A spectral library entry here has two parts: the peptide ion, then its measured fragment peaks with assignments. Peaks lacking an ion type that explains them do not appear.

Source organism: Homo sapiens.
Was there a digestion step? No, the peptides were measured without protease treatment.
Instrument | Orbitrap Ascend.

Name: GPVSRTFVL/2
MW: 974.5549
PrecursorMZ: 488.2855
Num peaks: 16
120.0808 68 imm F
127.0865 29 a2
132.1020 33 y1
155.0819 11 b2
231.1712 10 y2
254.1508 9 b3
422.7368 6 b8²⁺
497.2836 17 b5
635.3909 7 y5
717.4048 48 a7
722.4200 82 y6
745.4024 77 b7
816.4764 100 a8
821.4911 68 y7
826.4653 7 b8-H2O
844.4689 74 b8
Assignment confidence: 99%